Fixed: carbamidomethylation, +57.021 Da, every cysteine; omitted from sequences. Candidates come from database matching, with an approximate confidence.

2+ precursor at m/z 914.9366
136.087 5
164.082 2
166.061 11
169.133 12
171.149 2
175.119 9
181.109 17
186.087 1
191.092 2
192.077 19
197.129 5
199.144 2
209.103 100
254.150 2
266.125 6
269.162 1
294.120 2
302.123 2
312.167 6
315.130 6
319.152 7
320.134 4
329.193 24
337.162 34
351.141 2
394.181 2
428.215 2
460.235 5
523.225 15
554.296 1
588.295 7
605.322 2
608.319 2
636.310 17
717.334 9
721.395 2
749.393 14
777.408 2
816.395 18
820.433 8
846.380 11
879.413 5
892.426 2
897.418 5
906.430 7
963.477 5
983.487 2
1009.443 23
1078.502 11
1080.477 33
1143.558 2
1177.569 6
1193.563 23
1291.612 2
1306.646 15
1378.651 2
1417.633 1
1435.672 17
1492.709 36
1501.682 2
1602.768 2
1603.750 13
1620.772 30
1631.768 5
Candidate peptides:
- AHQGELLAYEEQMPGR (almost certain, 99%)
Molecular formula: C78H121N23O26S
Calculated mass: 1827.8574 Da
Precursor error: +0.7 ppm
Explained intensity: 77%
Backbone bonds with an ion: 14 of 15
Neutral mass: 1827.859 Da
Order not shown by the fragments: P14-G15
Identified fragments:
136.087 5 ?
164.082 2 ?
166.061 11 ?
169.133 12 ?
171.149 2 ?
175.119 9 y1
181.109 17 a2
186.087 1 int. QG
191.092 2 b2-H2O
192.077 19 ?
197.129 5 ?
199.144 2 ?
209.103 100 b2
254.150 2 ?
266.125 6 int. HQ
269.162 1 ?
294.120 2 ?
302.123 2 ?
312.167 6 y3-NH3
315.130 6 int. QGE
319.152 7 b3-H2O
320.134 4 b3-NH3
329.193 24 y3
337.162 34 b3
351.141 2 ?
394.181 2 b4
428.215 2 int. QGEL
460.235 5 y4
523.225 15 b5
554.296 1 ?
588.295 7 y5
605.322 2 ?
608.319 2 a6
636.310 17 b6
717.334 9 y6
721.395 2 a7
749.393 14 b7
777.408 2 ?
816.395 18 ?
820.433 8 b8
846.380 11 y7
879.413 5 y15(2+)
892.426 2 ?
897.418 5 ?
906.430 7 p-NH3(2+)
963.477 5 ?
983.487 2 b9
1009.443 23 y8
1078.502 11 ?
1080.477 33 y9
1143.558 2 ?
1177.569 6 ?
1193.563 23 y10
1291.612 2 ?
1306.646 15 y11
1378.651 2 ?
1417.633 1 ?
1435.672 17 ?
1492.709 36 y13
1501.682 2 ?
1602.768 2 y14-H2O
1603.750 13 y14-NH3
1620.772 30 y14
1631.768 5 ?

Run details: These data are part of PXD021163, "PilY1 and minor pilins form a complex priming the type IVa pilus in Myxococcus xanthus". Species of origin: Myxococcus xanthus DK 1622. Enzyme: trypsin. The experiment used Q Exactive as its mass spectrometer.